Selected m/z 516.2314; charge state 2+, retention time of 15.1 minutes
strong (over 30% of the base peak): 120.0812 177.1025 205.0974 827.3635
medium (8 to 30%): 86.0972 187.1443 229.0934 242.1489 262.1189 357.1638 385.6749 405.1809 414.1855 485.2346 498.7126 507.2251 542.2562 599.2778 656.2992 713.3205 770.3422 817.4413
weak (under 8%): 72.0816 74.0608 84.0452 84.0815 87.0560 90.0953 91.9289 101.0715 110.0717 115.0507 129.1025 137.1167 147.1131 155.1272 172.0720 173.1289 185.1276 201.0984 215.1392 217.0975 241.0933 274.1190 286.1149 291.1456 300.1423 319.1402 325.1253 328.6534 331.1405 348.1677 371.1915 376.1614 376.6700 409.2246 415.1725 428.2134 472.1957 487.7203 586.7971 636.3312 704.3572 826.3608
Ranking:
1. GFGGGGGGGGEGR[Label:13C(6)15N(4)]	secure
Modifications: a heavy SILAC label on R13
Chemical formula: C34[13C]6H60N12[15N]4O16
Calculated monoisotopic mass: 1030.4456 Da
Explained intensity: 79%
Cleavages seen: 12 of 12
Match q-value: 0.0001
Protein: ATP-dependent RNA helicase p62 (Rm62, P19109)
Residues: 702-714
Neutral mass: 1030.448 Da
Fragment ions: a2+ at 177.1025, y11+ at 827.3635, b2+ at 205.0974, imm F at 120.0812, y9+ at 713.3205, y8+ at 656.2992, y7+ at 599.2778, y10+ at 770.3422, y11++ at 414.1855, precursor-H2O++ at 507.2251, y6+ at 542.2562, y11-H2O++ at 405.1809, b3+ at 262.1189, y2+ at 242.1489, y5+ at 485.2346, y9++ at 357.1638, int. GGGG at 229.0934, y10++ at 385.6749, a5+ at 348.1677, int. GG at 115.0507, y4+ at 428.2134, int. GGG at 172.0720, b4+ at 319.1402, y8++ at 328.6534, a4+ at 291.1456, y12++ at 487.7203, y1+ at 185.1276, y7++ at 300.1423, int. GG-CO at 87.0560, b7-H2O+ at 472.1957, b5+ at 376.1614, y10-H2O++ at 376.6700, imm E-H2O at 84.0452, b6-H2O+ at 415.1725, y3+ at 371.1915

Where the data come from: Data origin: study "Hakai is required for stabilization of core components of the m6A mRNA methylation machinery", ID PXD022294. The sample derives from Drosophila melanogaster. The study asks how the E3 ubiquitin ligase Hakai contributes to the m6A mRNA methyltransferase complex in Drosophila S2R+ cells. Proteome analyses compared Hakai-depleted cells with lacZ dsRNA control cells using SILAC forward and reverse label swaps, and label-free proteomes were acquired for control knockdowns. Experimental condition: strain: S2R+; material: cells; silac mix: Hakai knockdown (heavy) vs lacZ control knockdown (light), forward. The protease used was trypsin. Tandem mass spectra were obtained on Q Exactive Plus by means of HCD fragmentation.